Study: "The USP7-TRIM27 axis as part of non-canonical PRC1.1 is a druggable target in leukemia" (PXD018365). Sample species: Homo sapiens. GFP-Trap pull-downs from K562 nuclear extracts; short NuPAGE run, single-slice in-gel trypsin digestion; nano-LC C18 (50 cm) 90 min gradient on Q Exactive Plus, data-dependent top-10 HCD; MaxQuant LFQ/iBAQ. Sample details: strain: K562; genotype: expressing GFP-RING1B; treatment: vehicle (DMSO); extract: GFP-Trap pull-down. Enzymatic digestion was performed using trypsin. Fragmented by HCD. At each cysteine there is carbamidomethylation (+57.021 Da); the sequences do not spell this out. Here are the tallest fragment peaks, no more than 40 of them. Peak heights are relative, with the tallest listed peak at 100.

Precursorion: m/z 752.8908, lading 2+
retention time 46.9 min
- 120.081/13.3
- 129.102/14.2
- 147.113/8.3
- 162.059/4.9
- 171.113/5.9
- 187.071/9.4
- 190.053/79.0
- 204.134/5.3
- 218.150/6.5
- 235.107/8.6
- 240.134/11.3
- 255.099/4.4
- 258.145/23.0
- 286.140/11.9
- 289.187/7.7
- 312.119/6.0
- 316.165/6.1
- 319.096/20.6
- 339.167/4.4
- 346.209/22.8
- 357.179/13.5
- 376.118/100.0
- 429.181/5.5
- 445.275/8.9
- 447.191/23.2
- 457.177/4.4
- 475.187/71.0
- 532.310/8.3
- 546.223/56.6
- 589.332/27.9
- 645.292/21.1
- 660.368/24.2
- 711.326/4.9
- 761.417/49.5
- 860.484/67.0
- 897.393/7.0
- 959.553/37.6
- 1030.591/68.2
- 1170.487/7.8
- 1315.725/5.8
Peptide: [Acetyl]-M[Oxidation]EGVAVVTAGSVGAAK (confidence 99%)
Modified residues: acetylation on the N-terminus and oxidation on M1
Calculated mass: 1503.7603 Da
Precursor mass error: +4.5 ppm
Intensity explained: 89%
Cleavages seen: 15 of 15
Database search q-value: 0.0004
Taxon: Homo sapiens
Measured neutral mass: 1503.767 Da
Interpreted peaks:
129.10	y1-H2O
147.11	y1
162.06	a1
171.11	internal VA
187.07	internal EG
190.05	b1
218.15	y2
255.10	b2-CH4SO
286.14	internal EGV
289.19	y3
312.12	b3-CH4SO
319.10	b2
346.21	y4
357.18	internal EGVA
376.12	b3
445.28	y5
447.19	a4
457.18	b4-H2O
475.19	b4
532.31	y6
546.22	b5
589.33	y7
645.29	b6
660.37	y8
761.42	y9
860.48	y10
959.55	y11
1030.59	y12
1315.73	y15